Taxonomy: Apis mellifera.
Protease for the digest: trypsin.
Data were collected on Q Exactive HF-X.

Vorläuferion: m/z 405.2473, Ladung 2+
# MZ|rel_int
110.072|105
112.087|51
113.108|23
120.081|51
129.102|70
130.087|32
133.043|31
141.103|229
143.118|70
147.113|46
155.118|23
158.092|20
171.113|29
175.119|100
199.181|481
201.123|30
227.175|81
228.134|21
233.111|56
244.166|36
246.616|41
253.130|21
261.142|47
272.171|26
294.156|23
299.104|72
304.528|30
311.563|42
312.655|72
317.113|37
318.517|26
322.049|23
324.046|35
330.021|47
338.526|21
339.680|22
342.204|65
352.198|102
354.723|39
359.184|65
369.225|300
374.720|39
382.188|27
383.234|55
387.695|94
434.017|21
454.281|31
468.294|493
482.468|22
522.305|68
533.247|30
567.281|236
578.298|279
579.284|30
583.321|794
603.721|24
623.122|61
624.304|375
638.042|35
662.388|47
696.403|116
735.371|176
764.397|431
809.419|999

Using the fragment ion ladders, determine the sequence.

Precursor record: m/z 405.2473 | charge 2+ | neutral mass 808.480 Da.

The y series is read from the C-terminus and starts from water plus a proton (19.018):
y1 175.119: +156.101 = R
y2 272.171: +97.052 = P
y3 369.225: +97.054 = P
y4 468.294: +99.069 = V
y5 583.321: +115.027 = D
y6 696.403: +113.082 = L/I
From the last y ion to the intact peptide (MH+): 113.08 = L/I

b series, read from the N-terminus, beginning at a proton (1.007):
b2 227.175: +226.168 = maybe L/I + L/I
b3 342.204: +115.029 = D

IIDVPPR is the matched peptide, and its calculated mass is 808.481 Da. Caveat: nothing in these steps tells L from I.

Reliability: 99%
Ions assigned:
y1	175.119
y2	272.171
y3	369.225
y4	468.294
y5	583.321
y6	696.403
b2	227.175
b3	342.204
y1-NH3	158.092
y3-NH3	352.198
a2	199.181
immonium R-NH3	112.087